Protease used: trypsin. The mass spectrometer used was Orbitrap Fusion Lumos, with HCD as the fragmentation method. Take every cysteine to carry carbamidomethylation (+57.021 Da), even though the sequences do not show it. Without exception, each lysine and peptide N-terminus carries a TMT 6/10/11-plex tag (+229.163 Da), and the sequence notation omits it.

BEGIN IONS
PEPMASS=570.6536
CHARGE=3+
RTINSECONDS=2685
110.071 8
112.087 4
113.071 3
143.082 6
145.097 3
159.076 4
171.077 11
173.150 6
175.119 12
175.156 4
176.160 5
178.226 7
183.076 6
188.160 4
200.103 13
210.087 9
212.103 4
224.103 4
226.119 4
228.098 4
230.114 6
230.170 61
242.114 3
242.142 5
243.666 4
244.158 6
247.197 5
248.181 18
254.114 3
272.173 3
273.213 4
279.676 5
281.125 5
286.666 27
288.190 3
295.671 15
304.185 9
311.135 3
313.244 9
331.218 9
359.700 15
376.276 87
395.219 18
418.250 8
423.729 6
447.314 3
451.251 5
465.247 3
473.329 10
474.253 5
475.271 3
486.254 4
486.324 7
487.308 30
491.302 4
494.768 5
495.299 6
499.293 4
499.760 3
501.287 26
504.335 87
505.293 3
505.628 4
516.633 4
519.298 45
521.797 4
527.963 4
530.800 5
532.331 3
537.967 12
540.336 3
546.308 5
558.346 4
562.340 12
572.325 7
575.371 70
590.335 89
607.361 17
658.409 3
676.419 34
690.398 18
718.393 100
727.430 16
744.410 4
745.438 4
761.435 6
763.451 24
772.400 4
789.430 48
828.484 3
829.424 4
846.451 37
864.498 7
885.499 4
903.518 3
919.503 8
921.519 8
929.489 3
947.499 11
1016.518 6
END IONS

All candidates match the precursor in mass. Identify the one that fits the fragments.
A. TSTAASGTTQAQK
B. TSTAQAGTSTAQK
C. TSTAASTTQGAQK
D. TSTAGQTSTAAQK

Answer B: TSTAQAGTSTAQK.

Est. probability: 0.99
Annotation: 376.28 -> y1, 504.34 -> y2, 575.37 -> y3, 288.19 -> y3++, 676.42 -> y4, 763.45 -> y5, 864.50 -> y6, 921.52 -> y7, 331.22 -> b1, 418.25 -> b2, 519.30 -> b3, 590.34 -> b4, 718.39 -> b5, 789.43 -> b6, 846.45 -> b7, 947.50 -> b8, 486.32 -> y2-H2O, 487.31 -> y2-NH3, 244.16 -> y2-NH3++, 558.35 -> y3-NH3, 279.68 -> y3-NH3++, 658.41 -> y4-H2O, 745.44 -> y5-H2O, 501.29 -> b3-H2O, 572.33 -> b4-H2O, 772.40 -> b6-NH3, 829.42 -> b7-NH3, 929.49 -> b8-H2O, 1016.52 -> b9-H2O, 491.30 -> a3, 562.34 -> a4, 690.40 -> a5, 761.44 -> a6, 919.50 -> a8, 159.08 -> int. GT, 200.10 -> int. AQ, 212.10 -> int. AGT-H2O, 230.11 -> int. AGT, 230.17 -> whole tag